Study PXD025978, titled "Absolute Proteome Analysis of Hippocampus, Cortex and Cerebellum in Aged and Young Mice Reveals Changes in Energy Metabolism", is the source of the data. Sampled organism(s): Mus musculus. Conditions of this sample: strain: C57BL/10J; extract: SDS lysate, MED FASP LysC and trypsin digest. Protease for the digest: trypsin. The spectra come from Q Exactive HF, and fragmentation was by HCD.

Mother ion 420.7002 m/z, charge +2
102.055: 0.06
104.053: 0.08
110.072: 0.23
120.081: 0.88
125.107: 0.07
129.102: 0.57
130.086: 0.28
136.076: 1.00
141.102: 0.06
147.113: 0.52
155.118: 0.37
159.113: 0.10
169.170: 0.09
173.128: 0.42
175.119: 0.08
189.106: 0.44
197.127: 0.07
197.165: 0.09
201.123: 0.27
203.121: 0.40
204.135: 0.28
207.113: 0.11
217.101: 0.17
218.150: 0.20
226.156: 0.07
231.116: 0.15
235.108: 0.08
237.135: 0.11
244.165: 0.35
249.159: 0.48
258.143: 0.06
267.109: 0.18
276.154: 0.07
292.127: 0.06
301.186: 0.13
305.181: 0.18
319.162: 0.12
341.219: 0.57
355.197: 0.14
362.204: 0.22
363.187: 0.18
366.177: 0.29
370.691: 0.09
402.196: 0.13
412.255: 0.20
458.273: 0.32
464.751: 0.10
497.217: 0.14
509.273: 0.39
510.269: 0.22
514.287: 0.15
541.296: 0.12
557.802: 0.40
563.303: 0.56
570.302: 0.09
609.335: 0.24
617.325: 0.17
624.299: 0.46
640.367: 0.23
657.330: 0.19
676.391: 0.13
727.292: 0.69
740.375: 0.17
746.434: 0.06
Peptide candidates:
1. LCDFGSAK | very high, 99%
PTMs: none
Molecular formula: C36H57N9O12S
Calculated monoisotopic mass: 839.3847 Da
Share of listed intensity explained: 30%
Bond coverage: 6 of 7
Precursor neutral mass: 839.386 Da
Residues whose order the peaks leave open: L1-C2
Peak identities:
y1 147.113
y2 218.150
y3 305.181
y4 362.204
y5 509.273
y6 624.299
b2 217.101
y1-H2O 129.102
y1-NH3 130.086
y2-NH3 201.123
a2 189.106
internal-FGS 292.127
Imm-F 120.081
Further peaks fit a co-eluting peptide: LSVEAPPK [z=2] - y2 244.165, y3 341.219, y4 412.255, y5 541.296, y6 640.367